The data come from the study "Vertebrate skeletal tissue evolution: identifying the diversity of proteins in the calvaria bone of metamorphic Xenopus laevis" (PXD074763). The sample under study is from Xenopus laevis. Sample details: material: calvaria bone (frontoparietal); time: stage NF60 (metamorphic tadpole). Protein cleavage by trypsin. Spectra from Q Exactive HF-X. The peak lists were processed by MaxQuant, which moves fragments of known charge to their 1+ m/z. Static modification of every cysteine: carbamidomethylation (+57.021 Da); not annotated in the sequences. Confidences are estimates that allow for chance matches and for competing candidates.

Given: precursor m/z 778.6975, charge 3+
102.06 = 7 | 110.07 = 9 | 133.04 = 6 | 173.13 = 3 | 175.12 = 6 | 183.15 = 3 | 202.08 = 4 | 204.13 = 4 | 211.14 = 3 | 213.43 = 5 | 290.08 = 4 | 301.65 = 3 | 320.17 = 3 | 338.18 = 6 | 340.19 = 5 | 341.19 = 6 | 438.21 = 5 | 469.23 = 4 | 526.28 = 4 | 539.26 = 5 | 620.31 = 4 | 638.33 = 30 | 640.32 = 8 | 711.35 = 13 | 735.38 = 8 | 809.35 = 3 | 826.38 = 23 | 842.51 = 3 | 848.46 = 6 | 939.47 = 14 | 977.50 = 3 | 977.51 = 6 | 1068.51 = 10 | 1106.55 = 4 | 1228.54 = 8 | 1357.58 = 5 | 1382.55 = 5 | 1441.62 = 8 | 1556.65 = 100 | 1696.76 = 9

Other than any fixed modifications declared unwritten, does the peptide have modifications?
Modifications to report: none.

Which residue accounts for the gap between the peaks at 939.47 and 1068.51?
A residue mass of 129.04, that of glutamate (E), matches the observed gap of 129.04.

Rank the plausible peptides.
- SIHSNVPLEECELDANGQHGK (0.99)

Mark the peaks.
{"immonium E": 102.06, "immonium H": 110.07, "immonium C(cam)": 133.04, "a2": 173.13, "internal-PL-CO": 183.15, "internal-SN": 202.08, "y2": 204.13, "internal-PL": 211.14, "internal-EC": 290.08, "b3-H2O": 320.17, "b3": 338.18, "internal-PLE": 340.19, "y3": 341.19, "internal-HSNV": 438.21, "internal-PLEE": 469.23, "y5": 526.28, "b5": 539.26, "b6-H2O": 620.31, "b6": 638.33, "y6": 640.32, "y7": 711.35, "b7": 735.38, "y8-NH3": 809.35, "y8": 826.38, "b8": 848.46, "y9": 939.47, "b9": 977.51, "y10": 1068.51, "b10": 1106.55, "y11": 1228.54, "y12": 1357.58, "y15": 1696.76}

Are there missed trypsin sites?
Zero missed sites.